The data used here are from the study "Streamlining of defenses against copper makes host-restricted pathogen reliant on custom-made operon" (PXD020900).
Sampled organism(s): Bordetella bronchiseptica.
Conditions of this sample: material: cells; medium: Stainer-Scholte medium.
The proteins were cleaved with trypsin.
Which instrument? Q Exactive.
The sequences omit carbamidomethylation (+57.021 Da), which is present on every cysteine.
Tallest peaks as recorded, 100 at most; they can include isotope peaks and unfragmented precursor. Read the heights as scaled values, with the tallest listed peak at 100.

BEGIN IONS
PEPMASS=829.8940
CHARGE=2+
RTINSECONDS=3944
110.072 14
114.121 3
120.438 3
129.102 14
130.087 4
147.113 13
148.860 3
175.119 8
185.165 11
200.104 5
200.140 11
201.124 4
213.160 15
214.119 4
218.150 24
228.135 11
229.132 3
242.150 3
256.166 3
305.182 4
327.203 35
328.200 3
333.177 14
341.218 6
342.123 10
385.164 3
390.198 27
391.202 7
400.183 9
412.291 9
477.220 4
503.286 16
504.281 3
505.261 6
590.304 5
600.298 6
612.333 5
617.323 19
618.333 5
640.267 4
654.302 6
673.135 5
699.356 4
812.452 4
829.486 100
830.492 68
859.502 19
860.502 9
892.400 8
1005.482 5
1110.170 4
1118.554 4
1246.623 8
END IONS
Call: M[Oxidation]GHAGALISGGADTADAK
Match probability: 0.99
Mods: oxidation on M1; Chemical formula: C67H111N21O26S; Calculated monoisotopic mass: 1657.7730 Da; Error: +0.3 ppm; Intensity explained: 26%; Bonds covered: 8 of 17; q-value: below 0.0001; Protein match: Succinate--CoA ligase [ADP-forming] subunit alpha (sucD, A0ABR4RC28); Measured neutral mass: 1657.773 Da
Fragment assignments: 218.150 (y_2), 110.072 (imm(H)), 129.102 (y_1-H2O), 333.177 (y_3), 147.113 (y_1), 200.140 (y_2-H2O), 342.123 (b_3), 1246.623 (y_14), 892.400 (y_10), 654.302 (b_7), 505.261 (y_5), 200.104 (internal-AGA), 590.304 (b_7-CH4SO), 1005.482 (y_11), 201.124 (y_2-NH3), 477.220 (b_6-CH4SO), 130.087 (y_1-NH3), 242.150 (internal-GAL)